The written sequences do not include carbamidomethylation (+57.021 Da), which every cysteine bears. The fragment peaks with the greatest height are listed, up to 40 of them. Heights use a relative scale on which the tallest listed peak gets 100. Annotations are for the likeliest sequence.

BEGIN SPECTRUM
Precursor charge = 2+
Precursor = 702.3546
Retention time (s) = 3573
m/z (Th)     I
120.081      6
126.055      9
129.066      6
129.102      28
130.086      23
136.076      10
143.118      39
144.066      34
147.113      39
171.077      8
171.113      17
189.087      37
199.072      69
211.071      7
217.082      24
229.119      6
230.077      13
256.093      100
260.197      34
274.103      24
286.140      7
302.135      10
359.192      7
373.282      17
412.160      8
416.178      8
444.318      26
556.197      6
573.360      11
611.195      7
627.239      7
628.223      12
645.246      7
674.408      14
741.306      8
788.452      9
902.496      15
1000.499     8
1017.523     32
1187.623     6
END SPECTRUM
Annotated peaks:
147.113 y1
260.197 y2
373.282 y3
444.318 y4
573.360 y5
674.408 y6
788.452 y7
902.496 y8
1017.523 y9
1187.623 y11
217.082 b2
274.103 b3
129.102 y1-H2O
130.086 y1-NH3
1000.499 y9-NH3
199.072 b2-H2O
256.093 b3-H2O
189.087 a2
143.118 internal-GL-CO
171.113 internal-GL
229.119 internal-LD
230.077 internal-DN
286.140 internal-GLD
302.135 internal-TEA
416.178 internal-NTEA
ID: DTGLDNNTEALLK
ID confidence: secure
Precursor error: +0.5 ppm; Explained intensity: 81%; Protein match: Asparagine--tRNA ligase (asnS, Q73P19); Protein's organism: Treponema denticola

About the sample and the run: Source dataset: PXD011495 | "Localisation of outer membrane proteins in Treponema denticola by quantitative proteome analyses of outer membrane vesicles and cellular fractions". Taxonomy: Treponema denticola ATCC 35405. Recorded for this sample: strain: ATCC 35405. Digestion protease: trypsin. The peptide ions were fragmented by HCD; the mass spectrometer was Q Exactive.